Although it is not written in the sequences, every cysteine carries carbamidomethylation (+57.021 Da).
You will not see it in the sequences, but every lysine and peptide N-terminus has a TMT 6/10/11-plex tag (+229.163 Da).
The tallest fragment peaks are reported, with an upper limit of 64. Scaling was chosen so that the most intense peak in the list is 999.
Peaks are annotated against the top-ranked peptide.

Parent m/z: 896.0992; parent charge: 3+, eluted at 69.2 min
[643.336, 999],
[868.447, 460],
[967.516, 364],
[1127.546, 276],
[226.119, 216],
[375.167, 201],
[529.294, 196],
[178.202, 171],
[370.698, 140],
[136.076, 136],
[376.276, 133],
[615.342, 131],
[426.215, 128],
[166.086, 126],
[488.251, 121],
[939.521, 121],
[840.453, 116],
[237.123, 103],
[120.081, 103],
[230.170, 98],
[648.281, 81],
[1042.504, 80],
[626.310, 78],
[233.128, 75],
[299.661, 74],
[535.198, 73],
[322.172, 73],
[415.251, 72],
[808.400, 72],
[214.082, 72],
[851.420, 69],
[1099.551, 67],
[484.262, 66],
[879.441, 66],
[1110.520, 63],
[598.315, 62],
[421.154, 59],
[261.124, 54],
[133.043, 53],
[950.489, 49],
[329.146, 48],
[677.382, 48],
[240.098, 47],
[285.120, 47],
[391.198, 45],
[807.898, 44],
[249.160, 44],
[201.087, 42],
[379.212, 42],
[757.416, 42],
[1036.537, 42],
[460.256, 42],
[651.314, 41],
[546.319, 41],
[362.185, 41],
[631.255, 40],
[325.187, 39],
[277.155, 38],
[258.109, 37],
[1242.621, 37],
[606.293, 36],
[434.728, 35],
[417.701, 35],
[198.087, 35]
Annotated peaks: y(1) +F at 166.086; y(2) +A at 237.123; b(2) +GQ at 415.251; b(3) +N at 529.294; b(4) +N at 643.336; b(6) +PQ at 868.447; b(7) +V at 967.516; b(8) +C at 1127.546; b(4)-NH3 at 626.310; b(6)-NH3 at 851.420; b(7)-NH3 at 950.489; b(8)-NH3 at 1110.520; a(4) at 615.342; a(6) at 840.453; a(7) at 939.521; a(8) at 1099.551; int AE at 201.087; int PQ at 226.119; int PY-CO at 233.128; int EQ-H2O at 240.098; int LY-CO at 249.160; int EQ at 258.109; int PY at 261.124; int LY at 277.155; int PQV at 325.187; int AEQ at 329.146; int PYN at 375.167; int YNL at 391.198; int CPY at 421.154; int PYNL at 488.251; int CPYN at 535.198; int PYNLY at 651.314; immonium F at 120.081; immonium C(cam) at 133.043; immonium Y at 136.076; cleaved tag at 230.170
Candidates: {"GQNNPQVCPYNLYAEQLSGSAF": "highly likely, 90%"}
PTMs: only the fixed ones | Cleavages seen: 8 of 21 | Protein match: Homogentisate 1,2-dioxygenase (Hgd, O09173) | Residues: 28-49 | Organism: Mus musculus | Measured neutral mass: 2685.276 Da | Specificity: one end was not made by the enzyme

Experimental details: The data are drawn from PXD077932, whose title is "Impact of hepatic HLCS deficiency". organism=Mus musculus. Sample details: run type: fraction series; material: liver; genotype: Hlcs floxed; time: 24 h fasted; tmt mix: eGFP-injected control and iCre-injected Hlcs liver knockout; fraction: 13. Enzymatic digestion was performed using trypsin. Setup: Orbitrap Fusion Lumos, HCD.